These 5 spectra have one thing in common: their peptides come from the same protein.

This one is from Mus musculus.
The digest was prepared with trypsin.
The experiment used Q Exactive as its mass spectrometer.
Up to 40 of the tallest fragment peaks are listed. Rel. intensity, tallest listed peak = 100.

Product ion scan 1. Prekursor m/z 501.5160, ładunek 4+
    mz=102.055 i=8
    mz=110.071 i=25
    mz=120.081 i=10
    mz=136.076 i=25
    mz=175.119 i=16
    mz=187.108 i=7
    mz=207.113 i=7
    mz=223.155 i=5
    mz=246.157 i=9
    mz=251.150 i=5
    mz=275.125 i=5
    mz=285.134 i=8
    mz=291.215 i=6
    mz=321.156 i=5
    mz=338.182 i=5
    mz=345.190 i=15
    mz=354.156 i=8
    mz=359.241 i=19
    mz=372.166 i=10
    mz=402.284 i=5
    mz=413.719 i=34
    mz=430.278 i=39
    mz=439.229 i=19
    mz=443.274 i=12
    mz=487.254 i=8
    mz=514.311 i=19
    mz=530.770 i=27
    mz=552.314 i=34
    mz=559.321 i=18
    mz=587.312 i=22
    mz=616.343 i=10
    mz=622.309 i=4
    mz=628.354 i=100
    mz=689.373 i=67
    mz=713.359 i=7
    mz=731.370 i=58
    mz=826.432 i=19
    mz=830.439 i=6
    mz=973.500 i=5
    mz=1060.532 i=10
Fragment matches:
175.119 y1 +R
338.182 y2 +Y
439.229 y3 +T
552.314 y4 +I
689.373 y5 +H
345.190 y5^2
826.432 y6 +H
413.719 y6^2
973.500 y7 +F
487.254 y7^2
1060.532 y8 +S
530.770 y8^2
587.312 y9^2 +L
246.157 b1 +(itraq4)-T
359.241 b2 +L
430.278 b3 +A
559.321 b4 +E
616.343 b5 +G
731.370 b6 +D
830.439 b7 +V
321.156 y2-NH3
713.359 b6-H2O
402.284 a3
223.155 internal HI-CO
251.150 internal HI
275.125 internal HH
285.134 internal FH
354.156 internal SFH-H2O
372.166 internal SFH
102.055 imm E
110.071 imm H
120.081 imm F
136.076 imm Y
Best hit: (itraq4)-TLAEGDVLSFHHITYR
P(correct): 0.99
Close rivals: none

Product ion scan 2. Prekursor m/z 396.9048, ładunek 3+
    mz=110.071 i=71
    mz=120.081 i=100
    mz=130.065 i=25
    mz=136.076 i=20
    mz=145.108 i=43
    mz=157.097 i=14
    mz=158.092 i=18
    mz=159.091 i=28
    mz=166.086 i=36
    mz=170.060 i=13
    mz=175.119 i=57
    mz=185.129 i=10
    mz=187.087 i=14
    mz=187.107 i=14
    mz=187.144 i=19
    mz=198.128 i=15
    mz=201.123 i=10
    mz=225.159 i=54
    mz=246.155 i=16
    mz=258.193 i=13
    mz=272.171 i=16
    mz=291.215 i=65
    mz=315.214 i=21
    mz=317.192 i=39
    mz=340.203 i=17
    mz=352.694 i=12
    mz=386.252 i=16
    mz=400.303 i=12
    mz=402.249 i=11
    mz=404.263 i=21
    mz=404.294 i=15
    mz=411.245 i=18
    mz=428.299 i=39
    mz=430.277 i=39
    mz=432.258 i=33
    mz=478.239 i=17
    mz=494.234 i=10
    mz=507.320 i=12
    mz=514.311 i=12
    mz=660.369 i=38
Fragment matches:
175.119 y1 +R
246.155 y2 +A
317.192 y3 +A
430.277 y4 +L
432.258 b3 +(itraq4)-SSL
660.369 b5 +LD
158.092 y1-NH3
404.263 a3
145.108 intact tag
Best hit: (itraq4)-SSLLDVLAAR
P(correct): 0.99
Close rivals: none

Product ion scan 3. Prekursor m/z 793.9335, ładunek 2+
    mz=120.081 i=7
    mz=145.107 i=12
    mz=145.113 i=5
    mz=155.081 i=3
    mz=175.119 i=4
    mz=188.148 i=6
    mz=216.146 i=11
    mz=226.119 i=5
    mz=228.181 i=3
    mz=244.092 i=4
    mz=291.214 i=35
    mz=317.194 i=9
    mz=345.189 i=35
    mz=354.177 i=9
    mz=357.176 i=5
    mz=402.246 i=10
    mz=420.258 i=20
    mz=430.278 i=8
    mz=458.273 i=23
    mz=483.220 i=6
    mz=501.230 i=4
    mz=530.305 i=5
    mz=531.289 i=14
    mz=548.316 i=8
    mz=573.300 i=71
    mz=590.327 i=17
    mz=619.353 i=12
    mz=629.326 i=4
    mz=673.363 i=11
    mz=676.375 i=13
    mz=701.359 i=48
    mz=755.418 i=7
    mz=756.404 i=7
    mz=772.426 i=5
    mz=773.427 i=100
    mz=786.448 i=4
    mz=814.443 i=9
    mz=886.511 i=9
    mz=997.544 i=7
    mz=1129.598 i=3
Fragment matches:
291.214 y1 +K(itraq4)
420.258 y2 +E
548.316 y3 +Q
619.353 y4 +A
676.375 y5 +G
773.427 y6 +P
886.511 y7 +L
1129.598 y9 +DQ
216.146 b1 +(itraq4)-A
345.189 b2 +E
458.273 b3 +L
573.300 b4 +D
701.359 b5 +Q
814.443 b6 +L
402.246 y2-H2O
530.305 y3-H2O
531.289 y3-NH3
755.418 y6-H2O
756.404 y6-NH3
997.544 y8-NH3
317.194 a2
430.278 a3
673.363 a5
786.448 a6
155.081 internal PG
226.119 internal PGA
244.092 internal DQ
354.177 internal PGAQ
357.176 internal LDQ
483.220 internal PGAQE
Best hit: (itraq4)-AELDQLPGAQEK(itraq4)
P(correct): 0.99
Close rivals: none

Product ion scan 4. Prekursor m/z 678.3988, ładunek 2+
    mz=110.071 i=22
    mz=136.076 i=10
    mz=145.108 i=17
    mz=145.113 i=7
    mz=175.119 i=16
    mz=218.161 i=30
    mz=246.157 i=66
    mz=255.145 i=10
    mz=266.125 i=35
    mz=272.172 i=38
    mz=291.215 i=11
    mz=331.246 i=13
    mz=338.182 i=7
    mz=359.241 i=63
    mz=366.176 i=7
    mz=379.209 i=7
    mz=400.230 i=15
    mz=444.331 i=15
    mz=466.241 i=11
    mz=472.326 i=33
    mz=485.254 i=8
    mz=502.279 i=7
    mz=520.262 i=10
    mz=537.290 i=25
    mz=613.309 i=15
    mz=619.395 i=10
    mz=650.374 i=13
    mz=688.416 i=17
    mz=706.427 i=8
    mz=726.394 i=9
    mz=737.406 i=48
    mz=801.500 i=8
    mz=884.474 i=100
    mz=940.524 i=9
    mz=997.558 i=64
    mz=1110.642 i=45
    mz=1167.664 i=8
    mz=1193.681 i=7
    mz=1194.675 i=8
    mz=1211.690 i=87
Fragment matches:
175.119 y1 +R
272.172 y2 +P
400.230 y3 +Q
537.290 y4 +H
650.374 y5 +I
737.406 y6 +S
884.474 y7 +F
997.558 y8 +I
1110.642 y9 +I
246.157 b1 +(itraq4)-T
359.241 b2 +I
472.326 b3 +I
619.395 b4 +F
706.427 b5 +S
255.145 y2-NH3
520.262 y4-NH3
688.416 b5-H2O
801.500 b6-H2O
218.161 a1
331.246 a2
444.331 a3
266.125 internal HQ
338.182 internal SIH
379.209 internal IHQ
466.241 internal SIHQ
485.254 internal FSIH
110.071 imm H
145.108 intact tag
Best hit: (itraq4)-TIIFSIHQPR
P(correct): 0.99
Close rivals: none

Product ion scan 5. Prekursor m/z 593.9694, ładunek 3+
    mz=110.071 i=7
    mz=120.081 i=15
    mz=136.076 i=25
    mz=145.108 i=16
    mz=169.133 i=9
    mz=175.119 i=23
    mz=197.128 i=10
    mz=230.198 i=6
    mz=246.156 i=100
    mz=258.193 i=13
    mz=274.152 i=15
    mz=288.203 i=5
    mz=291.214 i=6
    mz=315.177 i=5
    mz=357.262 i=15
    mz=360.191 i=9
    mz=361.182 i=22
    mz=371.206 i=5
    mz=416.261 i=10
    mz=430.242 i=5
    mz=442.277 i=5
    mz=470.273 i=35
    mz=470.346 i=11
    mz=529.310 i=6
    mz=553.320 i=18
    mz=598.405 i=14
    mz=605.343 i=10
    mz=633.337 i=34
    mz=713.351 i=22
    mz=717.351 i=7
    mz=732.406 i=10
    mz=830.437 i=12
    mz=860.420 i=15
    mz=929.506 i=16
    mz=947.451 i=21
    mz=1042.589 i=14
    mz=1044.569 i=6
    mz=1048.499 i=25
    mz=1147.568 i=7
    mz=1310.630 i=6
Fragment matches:
175.119 y1 +R
288.203 y2 +L
416.261 y3 +Q
553.320 y4 +H
713.351 y5 +C(cam)
860.420 y6 +F
947.451 y7 +S
1048.499 y8 +T
1147.568 y9 +V
1310.630 y10 +Y
274.152 b1 +(itraq4)-E
371.206 b2 +P
470.273 b3 +V
633.337 b4 +Y
732.406 b5 +V
246.156 a1
442.277 a3
605.343 a4
169.133 internal PV-CO
197.128 internal PV
360.191 internal PVY
110.071 imm H
120.081 imm F
136.076 imm Y
145.108 intact tag
Best hit: (itraq4)-EPVYVTSFC(cam)HQLR
P(correct): 0.99
Close rivals: none

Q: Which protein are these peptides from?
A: Broad substrate specificity ATP-binding cassette transporter ABCG2 (Abcg2, Q7TMS5).

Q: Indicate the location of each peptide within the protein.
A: TLAEGDVLSFHHITYR (30-45), SSLLDVLAAR (86-95), TIIFSIHQPR (236-245), AELDQLPGAQEK (347-358), EPVYVTSFCHQLR (366-378).

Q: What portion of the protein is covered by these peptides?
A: They account for 61 of the protein's 657 residues (9%).